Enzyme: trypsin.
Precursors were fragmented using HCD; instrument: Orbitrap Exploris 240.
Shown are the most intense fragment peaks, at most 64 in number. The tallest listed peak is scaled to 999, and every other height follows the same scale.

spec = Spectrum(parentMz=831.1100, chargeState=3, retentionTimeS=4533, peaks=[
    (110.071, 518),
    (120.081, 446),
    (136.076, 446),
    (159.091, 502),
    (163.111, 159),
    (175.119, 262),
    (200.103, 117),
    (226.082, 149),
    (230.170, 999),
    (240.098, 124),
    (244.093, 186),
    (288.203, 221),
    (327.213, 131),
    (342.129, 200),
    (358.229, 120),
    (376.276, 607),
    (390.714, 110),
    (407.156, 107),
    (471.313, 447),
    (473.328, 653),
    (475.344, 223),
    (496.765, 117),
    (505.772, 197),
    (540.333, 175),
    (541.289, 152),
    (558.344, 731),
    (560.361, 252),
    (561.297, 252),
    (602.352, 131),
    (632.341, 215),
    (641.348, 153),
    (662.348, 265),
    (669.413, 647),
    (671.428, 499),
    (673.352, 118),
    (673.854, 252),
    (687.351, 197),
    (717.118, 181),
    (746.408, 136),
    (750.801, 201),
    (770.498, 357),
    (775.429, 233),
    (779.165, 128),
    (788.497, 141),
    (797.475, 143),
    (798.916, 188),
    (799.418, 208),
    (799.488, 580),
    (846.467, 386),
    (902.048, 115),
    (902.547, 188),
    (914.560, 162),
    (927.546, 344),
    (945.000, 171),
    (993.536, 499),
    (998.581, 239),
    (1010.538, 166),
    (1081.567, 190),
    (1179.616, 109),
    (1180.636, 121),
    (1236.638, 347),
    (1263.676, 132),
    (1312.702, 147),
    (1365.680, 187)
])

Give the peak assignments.
175.119 = y1 +R, 288.203 = y2 +L, 561.297 = y5 +GSE, 662.348 = y6 +T, 775.429 = y7 +L, 846.467 = y8 +A, 993.536 = y9 +F, 1179.616 = y10 +W, 1236.638 = y11 +G, 1365.680 = y12 +E, 358.229 = b2 +(tmt)-AG, 471.313 = b3 +L, 558.344 = b4 +S, 671.428 = b5 +L, 799.488 = b6 +Q, 927.546 = b7 +Q, 998.581 = b8 +A, 1312.702 = b11 +QEG, 540.333 = b4-H2O, 200.103 = QA internal, 120.081 = immonium F, 159.091 = immonium W, 230.170 = tag ion

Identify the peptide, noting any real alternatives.
- (tmt)-AGLSLQQAQEGWFALTGSELR	99%